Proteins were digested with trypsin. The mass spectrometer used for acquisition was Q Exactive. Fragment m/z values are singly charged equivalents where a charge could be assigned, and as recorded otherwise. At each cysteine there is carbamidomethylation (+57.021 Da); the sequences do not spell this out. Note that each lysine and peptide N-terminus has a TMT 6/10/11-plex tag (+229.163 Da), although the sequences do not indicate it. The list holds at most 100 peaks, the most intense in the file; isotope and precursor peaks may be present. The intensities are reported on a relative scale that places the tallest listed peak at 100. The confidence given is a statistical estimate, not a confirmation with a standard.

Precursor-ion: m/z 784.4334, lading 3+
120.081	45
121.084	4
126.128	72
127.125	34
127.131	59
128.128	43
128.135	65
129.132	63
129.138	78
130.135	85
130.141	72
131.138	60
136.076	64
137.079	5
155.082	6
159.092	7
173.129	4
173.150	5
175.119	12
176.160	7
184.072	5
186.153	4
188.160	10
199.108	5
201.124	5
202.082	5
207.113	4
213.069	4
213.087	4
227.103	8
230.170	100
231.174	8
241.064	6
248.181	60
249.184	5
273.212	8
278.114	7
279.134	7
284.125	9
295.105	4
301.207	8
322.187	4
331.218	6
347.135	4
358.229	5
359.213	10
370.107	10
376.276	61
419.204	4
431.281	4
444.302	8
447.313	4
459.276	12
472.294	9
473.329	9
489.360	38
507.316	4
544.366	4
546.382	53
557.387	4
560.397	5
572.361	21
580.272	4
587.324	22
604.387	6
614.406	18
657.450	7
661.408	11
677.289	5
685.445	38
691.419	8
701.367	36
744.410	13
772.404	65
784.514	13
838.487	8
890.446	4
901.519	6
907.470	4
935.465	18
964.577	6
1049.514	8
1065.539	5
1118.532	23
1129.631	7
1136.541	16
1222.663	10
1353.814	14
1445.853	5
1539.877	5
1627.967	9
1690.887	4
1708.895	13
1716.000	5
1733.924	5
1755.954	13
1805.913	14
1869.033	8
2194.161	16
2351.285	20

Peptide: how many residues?
17 residues in total.

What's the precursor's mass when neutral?
The value is 2350.278 Da, the product of (m/z − 1.00728) and 3.

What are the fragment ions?
y1 +K: 376.276
y2 +L: 489.360
y3 +G: 546.382
y4 +N[Deamidated]: 661.408
y6 +FR: 964.577
y8 +EE: 1222.663
b1 +A: 301.207
b2 +G: 358.229
b3 +T: 459.276
b4 +L: 572.361
b5 +I: 685.445
b7 +ES: 901.519
b9 +ID: 1129.631
b13: 1690.887
b14 +N[Deamidated]: 1805.913
a1: 273.212
a3: 431.281
a4: 544.366
a5: 657.450
p: 2351.285
FRN[Deamidated] internal: 419.204
immonium F: 120.081
intact tag: 230.170
tag reporter: 126.128
tag reporter: 127.125
tag reporter: 127.131
tag reporter: 128.128
tag reporter: 128.135
tag reporter: 129.132
tag reporter: 129.138
tag reporter: 130.135
tag reporter: 130.141
tag reporter: 131.138
immonium F isotope: 121.084
intact tag isotope: 231.174

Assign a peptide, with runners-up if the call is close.
AGTLIESIDEEFRN[Deamidated]GLK
Assignment confidence: 98%